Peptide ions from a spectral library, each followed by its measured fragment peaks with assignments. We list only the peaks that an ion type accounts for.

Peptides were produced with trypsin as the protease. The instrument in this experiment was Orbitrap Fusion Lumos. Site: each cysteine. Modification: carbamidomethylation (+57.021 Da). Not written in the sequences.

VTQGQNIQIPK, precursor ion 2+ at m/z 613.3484
130.086; 6% [y1-NH3]
147.112; 19% [y1]
173.128; 22% [a2]
183.113; 11% [b2-H2O]
200.139; 7% [int(NI-CO)]
201.123; 9% [b2]
226.155; 16% [y2-H2O]
228.134; 7% [int(NI)]
230.113; 11% [int(TQ)]
242.150; 5% [int(IQ)]
244.166; 100% [y2]
300.129; 7% [int(GQN)]
356.193; 8% [int(QNI)]
357.251; 16% [y3]
413.213; 9% [int(GQNI)]
468.281; 5% [y4-NH3]
485.309; 10% [y4]
598.396; 6% [y5]
712.436; 10% [y6]
741.383; 9% [b7]
840.495; 8% [y7]
897.515; 66% [y8]
1008.547; 10% [y9-NH3]
1025.570; 19% [y9]
Match confidence: confident, 99%

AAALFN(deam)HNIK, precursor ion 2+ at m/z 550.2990
110.071; 22% [imm(H)]
115.086; 17% [a2]
120.080; 24% [imm(F)]
129.102; 100% [y1-H2O]
130.086; 24% [y1-NH3]
143.081; 35% [b2]
147.112; 55% [y1]
214.118; 38% [b3]
511.298; 20% [y4]
626.326; 19% [y5]
773.395; 51% [y6]
886.470; 34% [y7]
957.517; 30% [y8]
Match confidence: probable, 90%
Not ruled out: AAALFN(deam)HINK (unlikely, 10%)